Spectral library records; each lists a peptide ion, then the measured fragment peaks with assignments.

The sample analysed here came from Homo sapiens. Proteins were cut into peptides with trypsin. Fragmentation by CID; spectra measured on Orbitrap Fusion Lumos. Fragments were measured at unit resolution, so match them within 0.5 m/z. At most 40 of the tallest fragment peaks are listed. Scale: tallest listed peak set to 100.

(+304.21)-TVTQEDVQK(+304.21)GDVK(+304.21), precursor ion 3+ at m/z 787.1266
406.18 (9%) "b1"
451.21 (13%) "y1"
505.48 (9%)
550.23 (30%) "y2"
577.56 (13%)
578.21 (13%) "a3 or y5^2"
641.89 (9%) "y6^2"
643.81 (14%)
691.35 (97%) "y7^2"
722.29 (33%) "y4"
723.39 (13%) "y4 M+1"
733.47 (11%)
748.91 (14%) "y8^2"
780.83 (14%)
781.97 (14%)
804.99 (10%)
819.22 (19%) "b9^2"
820.53 (13%)
831.30 (9%)
847.92 (10%) "b10^2"
863.28 (10%) "b5"
869.19 (11%)
905.63 (30%) "b11^2"
919.27 (10%)
928.61 (15%)
955.02 (13%) "b12^2"
977.64 (18%) "y12^2"
978.26 (12%) "b6"
1027.80 (26%)
1066.29 (21%)
1077.30 (18%) "b7"
1093.58 (15%)
1094.30 (22%)
1100.27 (38%)
1100.89 (56%)
1101.53 (77%)
1102.20 (49%)
1102.84 (100%)
1103.67 (12%)
1205.52 (14%) "b8"
Est. probability: 99%

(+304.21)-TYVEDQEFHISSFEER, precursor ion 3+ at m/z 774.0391
304.06 (24%) "y2"
502.65 (21%) "y8^2"
569.01 (11%)
576.82 (18%)
585.11 (13%)
667.14 (15%) "y5"
668.25 (35%) "b3"
696.27 (67%)
704.97 (29%) "y11^2"
713.43 (28%)
727.44 (100%) "b9^2"
728.48 (20%)
754.19 (85%) "y6"
755.26 (39%) "y6 M+1"
756.32 (36%)
762.25 (31%) "y12^2"
784.09 (14%) "b10^2"
797.22 (24%) "b4"
798.30 (14%) "b4 M+1"
810.62 (13%)
818.60 (13%)
827.80 (18%) "b11^2"
867.24 (49%) "y7"
868.28 (30%) "y7 M+1"
912.26 (42%) "b5"
913.39 (24%) "b5 M+1"
1004.34 (36%) "y8"
1005.37 (17%) "y8 M+1"
1009.14 (66%) "b14^2"
1010.20 (18%)
1073.58 (19%) "b15^2"
1074.48 (17%)
1081.99 (13%)
1082.84 (23%)
1083.54 (23%)
1151.38 (20%) "y9"
1169.39 (17%) "b7"
1170.53 (19%)
1316.60 (30%) "b8"
1317.47 (24%) "b8 M+1"
Est. probability: 99%

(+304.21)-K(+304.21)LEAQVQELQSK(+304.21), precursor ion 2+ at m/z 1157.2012
421.26 (15%)
451.15 (33%) "y1"
538.31 (61%) "y2"
648.35 (17%) "y3-H2O"
649.10 (28%)
666.05 (32%)
737.39 (88%) "b1"
779.51 (30%) "y4"
850.36 (21%) "b2"
888.90 (20%) "b10^2"
908.53 (44%) "y5"
932.16 (14%) "b11^2"
979.51 (73%) "b3"
1004.89 (17%)
1019.28 (47%)
1036.42 (32%) "y6"
1042.43 (60%)
1050.68 (33%) "b4"
1135.58 (37%) "y7"
1139.11 (46%)
1140.57 (14%)
1148.27 (66%) "precursor-H2O^2"
1178.66 (64%) "b5"
1263.62 (22%) "y8"
1264.60 (23%)
1277.83 (74%) "b6"
1278.72 (22%) "b6 M+1"
1334.64 (74%) "y9"
1335.50 (27%) "y9 M+1"
1405.85 (43%) "b7"
1463.69 (35%) "y10"
1534.81 (100%) "b8"
1535.94 (19%) "b8 M+1"
1576.83 (72%) "y11"
1619.89 (20%) "a9"
1647.86 (83%) "b9"
1648.91 (28%) "b9 M+1"
1775.92 (75%) "b10"
1863.09 (15%) "b11"
1863.70 (16%)
Est. probability: 99%

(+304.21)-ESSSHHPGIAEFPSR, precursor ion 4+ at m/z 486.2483
309.35 (4%)
359.15 (46%) "y3"
360.09 (5%) "y3 M+1"
375.15 (4%)
403.60 (21%)
407.20 (4%)
412.99 (25%) "b9^3"
436.61 (50%) "b10^3"
438.15 (5%)
443.40 (5%)
451.31 (14%)
452.25 (11%)
456.17 (6%)
464.96 (8%)
467.24 (4%)
468.36 (9%)
469.16 (4%)
469.90 (100%)
475.43 (5%)
477.27 (16%)
479.59 (51%) "b11^3"
480.35 (11%)
503.63 (10%) "y14^3"
506.22 (27%) "y4"
507.25 (6%) "y4 M+1"
519.22 (13%)
520.14 (4%)
521.20 (7%) "b2"
522.43 (6%)
528.68 (57%) "b12^3"
562.40 (14%) "b8^2"
580.28 (6%) "a3"
618.83 (30%) "b9^2"
635.18 (23%) "y5"
636.13 (4%) "y5 M+1"
654.46 (15%) "b10^2"
706.15 (10%) "y6"
718.82 (41%) "b11^2"
792.40 (8%) "b12^2"
832.34 (4%) "b5"
Est. probability: 99%

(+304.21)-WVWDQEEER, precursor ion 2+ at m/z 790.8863
304.15 (11%) "y2"
433.13 (9%) "y3"
463.27 (11%) "a1"
491.25 (27%) "b1"
548.30 (80%)
549.66 (12%)
590.34 (26%) "b2"
632.26 (9%)
635.28 (12%)
662.22 (9%)
672.15 (17%) "y5-H2O"
673.10 (18%) "y5-NH3"
690.17 (100%) "y5"
691.35 (15%) "y5 M+1"
697.69 (24%)
708.28 (23%)
709.26 (11%)
726.35 (21%)
740.36 (19%)
769.85 (10%)
776.58 (38%) "b3"
781.88 (39%) "precursor-H2O^2"
872.41 (33%)
873.51 (30%)
891.38 (97%) "b4"
944.17 (10%)
991.40 (37%) "y7"
1015.59 (8%)
1033.58 (33%)
1090.31 (37%) "y8"
1148.44 (14%) "b6"
1277.51 (27%) "b7"
1351.47 (10%)
1406.48 (20%) "b8"
1421.61 (17%)
1422.64 (18%)
1423.62 (67%)
1424.59 (13%)
1425.53 (49%)
1426.57 (12%)
Est. probability: 99%